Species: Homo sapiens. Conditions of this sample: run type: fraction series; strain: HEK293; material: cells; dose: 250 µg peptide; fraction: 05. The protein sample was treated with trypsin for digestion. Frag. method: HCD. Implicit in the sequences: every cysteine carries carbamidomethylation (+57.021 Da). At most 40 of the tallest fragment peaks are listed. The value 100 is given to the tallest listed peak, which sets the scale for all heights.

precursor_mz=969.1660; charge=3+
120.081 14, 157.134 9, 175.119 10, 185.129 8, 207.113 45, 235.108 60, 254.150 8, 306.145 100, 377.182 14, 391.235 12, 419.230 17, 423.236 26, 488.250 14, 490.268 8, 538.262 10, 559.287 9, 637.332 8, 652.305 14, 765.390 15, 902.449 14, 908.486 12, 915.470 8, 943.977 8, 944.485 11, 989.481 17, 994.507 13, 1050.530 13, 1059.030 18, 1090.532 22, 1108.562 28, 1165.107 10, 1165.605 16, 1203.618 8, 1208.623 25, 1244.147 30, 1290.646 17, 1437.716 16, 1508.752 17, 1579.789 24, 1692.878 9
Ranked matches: {"SFAIASLVETGHLAAFSLTSHLNDTFR": 0.99}
Modified residues: none
Formula: C131H201N35O40
Mass error: -0.3 ppm
Share of listed intensity explained: 94%
Cleavages seen: 24 of 26
Protein match: Protein RRP5 homolog (PDCD11, Q14690)
Protein positions: 938-964
Species: Homo sapiens
Measured neutral mass: 2904.476 Da
Residues the ladder does not order: S1-F2, T25-F26
Peaks accounted for:
175.119,y1
423.236,y3
538.262,y4
652.305,y5
765.390,y6
902.449,y7
989.481,y8
1090.532,y9
1203.618,y10
1290.646,y11
1437.716,y12
1508.752,y13
1579.789,y14
1692.878,y15
915.470,y16 2+
943.977,y17 2+
994.507,y18 2+
1059.030,y19 2+
1108.562,y20 2+
1165.107,y21 2+
1208.623,y22 2+
1244.147,y23 2+
235.108,b2
306.145,b3
419.230,b4
490.268,b5
908.486,b18 2+
559.287,b6-H2O
207.113,a2
391.235,a4
157.134,internal AI-CO
185.129,internal AI
377.182,internal AAFS
120.081,Imm-F
944.485,y17 2+ M+1
1165.605,y21 2+ M+1